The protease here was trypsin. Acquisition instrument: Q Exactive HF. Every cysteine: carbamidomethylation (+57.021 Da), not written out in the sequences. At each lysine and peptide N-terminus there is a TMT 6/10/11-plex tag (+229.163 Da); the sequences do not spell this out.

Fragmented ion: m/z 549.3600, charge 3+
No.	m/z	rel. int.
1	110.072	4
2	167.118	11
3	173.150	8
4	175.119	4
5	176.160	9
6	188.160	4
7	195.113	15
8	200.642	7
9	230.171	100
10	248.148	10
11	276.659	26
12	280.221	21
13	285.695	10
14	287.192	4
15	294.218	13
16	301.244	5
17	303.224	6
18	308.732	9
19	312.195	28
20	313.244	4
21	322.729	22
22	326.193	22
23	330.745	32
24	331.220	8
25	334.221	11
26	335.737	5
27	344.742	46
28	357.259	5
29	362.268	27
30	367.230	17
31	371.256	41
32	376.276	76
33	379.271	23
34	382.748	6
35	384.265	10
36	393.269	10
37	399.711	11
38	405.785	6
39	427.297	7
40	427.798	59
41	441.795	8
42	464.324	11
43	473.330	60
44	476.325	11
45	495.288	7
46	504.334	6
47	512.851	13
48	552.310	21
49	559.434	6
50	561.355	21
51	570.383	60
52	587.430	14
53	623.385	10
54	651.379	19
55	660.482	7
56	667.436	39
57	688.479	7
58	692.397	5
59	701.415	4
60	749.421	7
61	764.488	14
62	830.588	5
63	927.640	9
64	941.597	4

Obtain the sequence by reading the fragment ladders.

Precursor m/z = 549.3600, charge = 3+, neutral mass = 1645.058 Da.

y fragments, read from the C-terminus, starting with one water and one proton (19.018):
y1 376.276: +357.258 = K(+229.16)
y2 473.330: +97.054 = P
y3 570.383: +97.053 = P
y4 667.436: +97.053 = P
y5 764.488: +97.052 = P
Beyond the last y ion, up to the whole peptide (MH+): 881.58 = a gap of unknown composition

b series, N-terminal residue first, counted from a proton (1.007):
b1 587.430: +586.423 = K(+229.16) with the terminal +229.16
b2 688.479: +101.049 = T

The complement of y 764.488 lies 194.11 from b 688.479: a mass that would fit P + P

Together the steps give KT[gap 194.11]PPPPK, with each open stretch written as its mass.

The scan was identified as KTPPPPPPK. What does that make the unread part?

The gap of 194.11 is PP, calculated 194.106.
Total: 1645.054 Da calculated, 1645.058 Da from the precursor.

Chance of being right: 0.99
Fragment assignments: 230.17 (cleaved tag), 285.70 (y3(2+)), 294.22 (b1(2+)), 334.22 (y4(2+)), 335.74 (b2-H2O(2+)), 344.74 (b2(2+)), 376.28 (y1), 382.75 (y5(2+)), 384.27 (b3-H2O(2+)), 393.27 (b3(2+)), 441.80 (b4(2+)), 473.33 (y2), 559.43 (a1), 570.38 (y3), 587.43 (b1), 660.48 (a2), 667.44 (y4), 688.48 (b2), 764.49 (y5)